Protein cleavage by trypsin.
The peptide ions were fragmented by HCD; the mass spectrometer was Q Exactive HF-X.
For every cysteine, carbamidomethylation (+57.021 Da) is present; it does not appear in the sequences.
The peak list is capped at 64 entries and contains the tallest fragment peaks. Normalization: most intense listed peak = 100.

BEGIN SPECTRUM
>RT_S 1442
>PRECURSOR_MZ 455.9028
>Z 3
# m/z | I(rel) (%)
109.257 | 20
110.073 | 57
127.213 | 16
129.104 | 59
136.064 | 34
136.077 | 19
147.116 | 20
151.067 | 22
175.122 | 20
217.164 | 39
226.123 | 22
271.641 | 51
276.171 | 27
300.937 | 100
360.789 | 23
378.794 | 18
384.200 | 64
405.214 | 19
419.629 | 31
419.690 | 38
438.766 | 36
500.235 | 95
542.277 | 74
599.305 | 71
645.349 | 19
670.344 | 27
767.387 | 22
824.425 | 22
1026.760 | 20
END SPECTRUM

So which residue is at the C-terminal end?
Arginine, R.

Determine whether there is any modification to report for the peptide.
Negative.

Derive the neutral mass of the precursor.
Take the m/z, subtract 1.00728, multiply what remains by 3, and you get 1364.687 Da.

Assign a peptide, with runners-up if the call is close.
MRPDVPQHETR (almost certain, 99%)

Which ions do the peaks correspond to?
y1 at 175.122 | y2 at 276.171 | y3 at 405.214 | y4 at 542.277 | y4++ at 271.641 | y5 at 670.344 | y6 at 767.387 | y6++ at 384.200 | b4 at 500.235 | b5 at 599.305 | b7 at 824.425 | b2-NH3++ at 136.064 | int PQ at 226.123 | immonium H at 110.073

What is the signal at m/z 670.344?
m/z 670.344 is identified as y5, representing the last 5 residues (QHETR), charge 1+.

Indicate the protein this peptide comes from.
Acetyltransferase (CNY62_03100, A0A291KJG0, Brochothrix thermosphacta), residues 225 to 235; number of other genes with the same peptide: 1.

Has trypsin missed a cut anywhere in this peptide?
No.